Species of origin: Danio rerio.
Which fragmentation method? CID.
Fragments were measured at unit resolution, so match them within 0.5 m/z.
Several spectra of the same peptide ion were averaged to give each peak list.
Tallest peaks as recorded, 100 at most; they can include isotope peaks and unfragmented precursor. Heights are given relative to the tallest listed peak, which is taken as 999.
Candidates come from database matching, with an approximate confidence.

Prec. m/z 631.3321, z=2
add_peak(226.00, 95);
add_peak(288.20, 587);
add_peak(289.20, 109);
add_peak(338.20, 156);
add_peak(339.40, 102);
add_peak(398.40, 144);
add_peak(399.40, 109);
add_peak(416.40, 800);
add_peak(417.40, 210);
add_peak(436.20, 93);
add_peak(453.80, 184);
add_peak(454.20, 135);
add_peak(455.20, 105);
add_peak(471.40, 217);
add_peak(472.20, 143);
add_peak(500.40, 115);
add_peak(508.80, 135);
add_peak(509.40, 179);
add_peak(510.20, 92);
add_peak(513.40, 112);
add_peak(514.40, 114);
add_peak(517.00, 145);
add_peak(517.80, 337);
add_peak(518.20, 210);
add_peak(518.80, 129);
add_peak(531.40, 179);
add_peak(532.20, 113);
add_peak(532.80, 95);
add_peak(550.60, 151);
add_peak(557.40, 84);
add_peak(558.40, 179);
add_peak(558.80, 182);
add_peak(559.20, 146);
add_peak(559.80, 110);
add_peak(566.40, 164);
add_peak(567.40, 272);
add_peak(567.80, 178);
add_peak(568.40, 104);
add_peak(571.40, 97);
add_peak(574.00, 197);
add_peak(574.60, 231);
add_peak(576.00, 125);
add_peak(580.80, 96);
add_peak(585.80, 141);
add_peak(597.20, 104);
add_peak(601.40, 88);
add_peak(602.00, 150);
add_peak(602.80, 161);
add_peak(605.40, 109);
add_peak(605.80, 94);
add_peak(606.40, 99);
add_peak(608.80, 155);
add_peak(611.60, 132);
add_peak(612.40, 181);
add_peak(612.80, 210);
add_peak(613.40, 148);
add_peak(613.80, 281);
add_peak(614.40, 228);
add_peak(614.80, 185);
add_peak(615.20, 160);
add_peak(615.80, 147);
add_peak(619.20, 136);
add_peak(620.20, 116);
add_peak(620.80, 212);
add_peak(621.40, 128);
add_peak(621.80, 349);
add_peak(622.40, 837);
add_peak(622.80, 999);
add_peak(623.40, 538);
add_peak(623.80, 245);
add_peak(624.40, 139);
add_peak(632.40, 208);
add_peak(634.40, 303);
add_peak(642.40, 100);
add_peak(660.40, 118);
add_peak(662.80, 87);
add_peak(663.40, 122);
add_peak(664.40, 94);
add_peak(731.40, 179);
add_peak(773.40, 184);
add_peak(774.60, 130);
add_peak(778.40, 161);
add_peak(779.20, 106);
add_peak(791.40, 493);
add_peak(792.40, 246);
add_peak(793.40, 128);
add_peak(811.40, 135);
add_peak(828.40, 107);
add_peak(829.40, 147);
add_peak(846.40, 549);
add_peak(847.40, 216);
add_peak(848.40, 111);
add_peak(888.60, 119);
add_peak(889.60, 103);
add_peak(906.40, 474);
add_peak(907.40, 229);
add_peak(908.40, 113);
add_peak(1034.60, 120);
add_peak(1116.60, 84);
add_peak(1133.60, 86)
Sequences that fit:
1. LNKDMEDLRK - 0.99
Modifications: none
Molecular formula: C52H92N16O18S
Calculated mass: 1260.6496 Da
Intensity explained: 29%
Bonds covered: 6 of 9
Assigned peaks:
338.20,b3-H2O
416.40,y3
417.40,y3 iso1
471.40,b4
517.80,y8++
531.40,y4
622.40,precursor-H2O++
660.40,y5
731.40,b6
791.40,y6
792.40,y6 iso1
828.40,b7-H2O
829.40,b7-NH3
846.40,b7
847.40,b7 iso1
906.40,y7
907.40,y7 iso1
1034.60,y8